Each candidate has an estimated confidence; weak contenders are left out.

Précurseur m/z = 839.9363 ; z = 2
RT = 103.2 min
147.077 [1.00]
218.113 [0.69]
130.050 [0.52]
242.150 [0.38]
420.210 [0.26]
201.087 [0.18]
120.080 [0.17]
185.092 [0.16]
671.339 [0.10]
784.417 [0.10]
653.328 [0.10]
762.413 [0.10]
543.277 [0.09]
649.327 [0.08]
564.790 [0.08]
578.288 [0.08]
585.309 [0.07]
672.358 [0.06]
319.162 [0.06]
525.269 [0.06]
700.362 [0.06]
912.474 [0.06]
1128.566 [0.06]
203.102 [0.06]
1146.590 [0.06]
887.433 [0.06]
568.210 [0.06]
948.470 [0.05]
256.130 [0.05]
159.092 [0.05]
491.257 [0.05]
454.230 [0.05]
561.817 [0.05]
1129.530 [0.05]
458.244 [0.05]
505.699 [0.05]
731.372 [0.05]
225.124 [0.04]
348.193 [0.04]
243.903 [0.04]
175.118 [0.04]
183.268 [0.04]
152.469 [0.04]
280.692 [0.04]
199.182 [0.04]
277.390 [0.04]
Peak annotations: 147.077 y1; 218.113 y2; 319.162 y3; 420.210 y4; 242.150 b2; 543.277 b5; 671.339 b6; 784.417 b7; 912.474 b8; 1146.590 b10; 130.050 y1-NH3; 201.087 y2-NH3; 225.124 b2-NH3; 454.230 b4-H2O; 525.269 b5-H2O; 653.328 b6-H2O; 1128.566 b10-H2O; 185.092 internal-TT-H2O; 203.102 internal-TT; 348.193 internal-SFI; 120.080 Imm-F
Best candidate: LQTEAQLQSFITTAQ
Estimated probability: 0.99
Modified residues: none | Chemical formula: C73H119N19O26 | Calculated mass: 1677.8574 Da | Precursor mass error: +0.4 ppm | Intensity explained: 75% | Bonds covered: 10 of 14 | From protein: Endolytic peptidoglycan transglycosylase RlpA (rlpA, Q8XBQ1) | Protein positions: 348-362 | Species: Escherichia coli | Precursor neutral mass: 1677.858 Da | Order not shown by the fragments: L1-Q2, T3-A5, S9-F10
Likely co-fragmented peptide: GAYEM(ox)AYSQQENALWLATSQSR/3 at m/z 840.72, with 175.118 y1; 568.210 b5; 578.288 y5; 649.327 y6; 762.413 y7

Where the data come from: Organisms in this study: Escherichia coli and Bacillus subtilis subsp. subtilis 6051-HGW. Sample details: strain: K12; material: cells; medium: M9 minimal medium with glucose; treatment: glucose-2-13C labeling; dose: 0% 13C2 glucose (natural abundance). The protease here was trypsin. Spectra from Q Exactive Plus, fragmentation method HCD.